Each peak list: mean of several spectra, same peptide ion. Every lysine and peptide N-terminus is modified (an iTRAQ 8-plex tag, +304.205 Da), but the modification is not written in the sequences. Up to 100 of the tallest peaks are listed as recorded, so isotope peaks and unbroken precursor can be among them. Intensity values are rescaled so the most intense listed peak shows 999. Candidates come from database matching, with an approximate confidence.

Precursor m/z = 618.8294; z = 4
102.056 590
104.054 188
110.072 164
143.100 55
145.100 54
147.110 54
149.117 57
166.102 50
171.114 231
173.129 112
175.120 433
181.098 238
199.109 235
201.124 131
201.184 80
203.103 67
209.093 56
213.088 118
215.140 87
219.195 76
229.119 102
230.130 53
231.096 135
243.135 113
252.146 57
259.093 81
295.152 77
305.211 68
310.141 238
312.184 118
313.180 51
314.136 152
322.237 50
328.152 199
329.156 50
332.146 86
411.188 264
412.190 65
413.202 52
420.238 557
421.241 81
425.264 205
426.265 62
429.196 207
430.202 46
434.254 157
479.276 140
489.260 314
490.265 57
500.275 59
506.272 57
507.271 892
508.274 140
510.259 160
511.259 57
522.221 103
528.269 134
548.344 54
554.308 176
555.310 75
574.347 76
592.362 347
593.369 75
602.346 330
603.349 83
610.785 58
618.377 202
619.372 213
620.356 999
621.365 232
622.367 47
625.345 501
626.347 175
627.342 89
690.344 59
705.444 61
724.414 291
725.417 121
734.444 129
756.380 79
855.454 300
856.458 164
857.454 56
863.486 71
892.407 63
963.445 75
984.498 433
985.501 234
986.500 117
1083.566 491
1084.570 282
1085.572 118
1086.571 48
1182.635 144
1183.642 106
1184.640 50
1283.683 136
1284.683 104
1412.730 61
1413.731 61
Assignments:
y(1) 175.120
y(3) 425.264
y(4) 554.308
y(5) 625.345
y(5)++ 313.180
y(6) 724.414
y(7) 855.454
y(8) 984.498
y(9) 1083.566
y(10) 1182.635
y(11) 1283.683
y(12) 1412.730
b(1) 420.238
b(2) 507.271
y(2)-NH3 295.152
b(2)-H2O 489.260
b(3)-H2O 602.346
a(2) 479.276
a(3) 592.362
int. VA 171.114
int. SL-CO 173.129
int. PT-H2O 181.098
int. PT 199.109
int. SL 201.124
int. TE-CO 203.103
int. TE-H2O 213.088
int. LE-CO 215.140
int. VE 229.119
int. TE 231.096
int. LE 243.135
int. EPT-H2O 310.141
int. TET-H2O 314.136
int. EPT 328.152
int. TET 332.146
int. PTET 429.196
int. PTETV 528.269
int. PTETVV 627.342
immonium E 102.056
immonium M 104.054
immonium H 110.072
intact tag 305.211
int. EPT isotope 329.156
b(1) isotope 421.241
y(3) isotope 426.265
int. PTET isotope 430.202
b(2)-H2O isotope 490.265
b(2) isotope 508.274
y(4) isotope 555.310
a(3) isotope 593.369
b(3)-H2O isotope 603.349
y(5) isotope 626.347
y(6) isotope 725.417
y(7) isotope 856.458
y(7) 2nd isotope 857.454
y(8) isotope 985.501
y(8) 2nd isotope 986.500
y(9) isotope 1084.570
y(9) 2nd isotope 1085.572
y(9) 3rd isotope 1086.571
y(10) isotope 1183.642
y(10) 2nd isotope 1184.640
y(11) isotope 1284.683
y(12) isotope 1413.731
Best candidate: DSLLEPTETVVEMVAELHR (99%)
Mods: only the fixed ones; Calculated mass: 2471.2884 Da; Bonds covered: 13 of 18; Protein: Nucleoid-associated protein YejK (yejK, P33920); Location: 27-45

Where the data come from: Derived from Escherichia coli. Fragmentation: HCD.